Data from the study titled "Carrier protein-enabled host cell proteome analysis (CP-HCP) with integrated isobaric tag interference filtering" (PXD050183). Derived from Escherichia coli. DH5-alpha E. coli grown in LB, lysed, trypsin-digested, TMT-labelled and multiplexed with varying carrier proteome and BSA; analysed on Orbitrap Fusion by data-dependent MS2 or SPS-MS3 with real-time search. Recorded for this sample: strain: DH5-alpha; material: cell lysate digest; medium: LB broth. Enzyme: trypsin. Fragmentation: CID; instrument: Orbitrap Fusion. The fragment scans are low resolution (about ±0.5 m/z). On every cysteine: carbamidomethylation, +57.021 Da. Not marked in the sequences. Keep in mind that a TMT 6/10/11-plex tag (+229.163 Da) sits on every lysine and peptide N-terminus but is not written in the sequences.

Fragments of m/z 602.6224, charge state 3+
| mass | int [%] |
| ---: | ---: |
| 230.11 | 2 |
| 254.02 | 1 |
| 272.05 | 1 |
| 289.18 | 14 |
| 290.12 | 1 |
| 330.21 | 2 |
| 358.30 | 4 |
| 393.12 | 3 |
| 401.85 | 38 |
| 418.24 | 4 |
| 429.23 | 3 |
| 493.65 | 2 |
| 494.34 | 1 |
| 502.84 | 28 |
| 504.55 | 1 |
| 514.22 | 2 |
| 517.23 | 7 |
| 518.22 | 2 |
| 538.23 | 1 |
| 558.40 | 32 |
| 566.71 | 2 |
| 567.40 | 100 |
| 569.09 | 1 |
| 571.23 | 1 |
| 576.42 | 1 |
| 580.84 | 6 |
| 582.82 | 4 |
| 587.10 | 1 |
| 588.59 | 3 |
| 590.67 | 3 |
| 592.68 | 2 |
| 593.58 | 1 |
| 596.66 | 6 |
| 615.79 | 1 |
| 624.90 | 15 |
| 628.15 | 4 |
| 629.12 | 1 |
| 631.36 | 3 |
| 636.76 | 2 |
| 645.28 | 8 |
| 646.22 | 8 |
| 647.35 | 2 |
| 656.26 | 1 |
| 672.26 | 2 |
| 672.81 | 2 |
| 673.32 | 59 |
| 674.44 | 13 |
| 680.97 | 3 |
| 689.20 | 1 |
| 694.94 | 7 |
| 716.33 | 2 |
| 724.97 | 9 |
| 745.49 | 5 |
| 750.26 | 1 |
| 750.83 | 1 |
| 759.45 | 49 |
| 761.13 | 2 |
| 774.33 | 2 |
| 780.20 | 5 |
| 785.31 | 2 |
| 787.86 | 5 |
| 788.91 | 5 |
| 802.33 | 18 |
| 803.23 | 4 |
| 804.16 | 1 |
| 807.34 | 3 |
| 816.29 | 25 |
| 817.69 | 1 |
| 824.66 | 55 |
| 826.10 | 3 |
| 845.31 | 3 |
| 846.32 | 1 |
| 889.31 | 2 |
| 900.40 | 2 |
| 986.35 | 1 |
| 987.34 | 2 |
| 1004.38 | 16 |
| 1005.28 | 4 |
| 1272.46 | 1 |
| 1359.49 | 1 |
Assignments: 289.18 (y3) | 418.24 (y4) | 517.23 (y5) | 646.22 (y6) | 401.85 (y7++) | 567.40 (y10++) | 624.90 (y11++) | 724.97 (y13++) | 358.30 (b1) | 429.23 (b2) | 673.32 (b4) | 889.31 (b6) | 580.84 (b8++) | 694.94 (b10++) | 759.45 (b11++) | 787.86 (b12++) | 816.29 (b13++) | 807.34 (b13-H2O++) | 502.84 (y9++ or b7++) | 558.40 (b3 or y10-H2O++) | 802.33 (y7 or b5) | 1004.38 (b7 or y9) | 596.66 (prec-H2O+++) | 518.22 (y5 M+1) | 647.35 (y6 M+1) | 674.44 (b4 M+1)
Likeliest peptide: QAEDESDREVEGGR
Chance of being right: 99%
Elemental formula: C68[13C]4H117N22[15N]O31
Intensity explained: 74%
Bond coverage: 12 of 13
Source protein: Translation initiation factor IF-2 (infB, P0A706)
Position in protein: 238-251
Species: Escherichia coli
Order not fixed by the main ion series: E5-S6